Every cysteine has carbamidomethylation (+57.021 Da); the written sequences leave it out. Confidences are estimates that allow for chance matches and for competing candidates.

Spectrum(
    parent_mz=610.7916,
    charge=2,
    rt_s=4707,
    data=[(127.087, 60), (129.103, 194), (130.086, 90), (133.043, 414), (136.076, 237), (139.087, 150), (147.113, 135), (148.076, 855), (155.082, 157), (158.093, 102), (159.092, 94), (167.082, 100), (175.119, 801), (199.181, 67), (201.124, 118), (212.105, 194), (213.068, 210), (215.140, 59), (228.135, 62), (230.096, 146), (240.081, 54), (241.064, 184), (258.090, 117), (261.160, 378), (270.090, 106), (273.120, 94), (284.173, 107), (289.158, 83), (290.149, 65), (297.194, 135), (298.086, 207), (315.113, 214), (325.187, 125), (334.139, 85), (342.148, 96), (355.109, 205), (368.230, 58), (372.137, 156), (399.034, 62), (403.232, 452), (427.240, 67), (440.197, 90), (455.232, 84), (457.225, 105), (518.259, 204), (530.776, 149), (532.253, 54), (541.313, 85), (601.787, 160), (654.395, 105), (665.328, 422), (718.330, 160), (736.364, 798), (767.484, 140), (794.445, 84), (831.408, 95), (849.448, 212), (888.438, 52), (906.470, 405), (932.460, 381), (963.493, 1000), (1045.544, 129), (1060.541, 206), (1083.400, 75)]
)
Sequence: CPGGLAFDIDR, 99%
Mods: only the fixed ones
Elemental formula: C52H81N15O17S
Precursor error: +2.5 ppm
Intensity explained: 55%
Bond coverage: 10 of 10
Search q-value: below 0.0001
From protein: Chitin deacetylase 1 (732885, Q1HQA6)
Position in protein: 81-91
Precursor neutral mass: 1219.569 Da
Fragment annotation: 963.493 is y9 | 175.119 is y1 | 736.364 is y6 | 403.232 is y3 | 665.328 is y5 | 133.043 is a1 | 906.470 is y8 | 315.113 is b3 | 849.448 is y7 | 1060.541 is y10 | 518.259 is y4 | 212.105 is internal PGG | 601.787 is parent-H2O²⁺ | 155.082 is internal PG | 372.137 is b4 | 530.776 is y10²⁺ | 230.096 is a2 | 325.187 is internal PGGL | 258.090 is b2 | 158.093 is y1-NH3 | 273.120 is y2-NH3 | 334.139 is internal AFD | 290.149 is y2 | 228.135 is internal GGL | 127.087 is internal PG-CO | 240.081 is b2-H2O

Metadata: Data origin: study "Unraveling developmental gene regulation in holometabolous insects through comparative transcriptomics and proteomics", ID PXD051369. Biological source: Bombyx mori. Conditions of this sample: material: whole animal; time: pupa, day 3 post-pupation; stage: pupa. The enzyme used for digestion was trypsin. Instrument and fragmentation method: Orbitrap Exploris 480, HCD.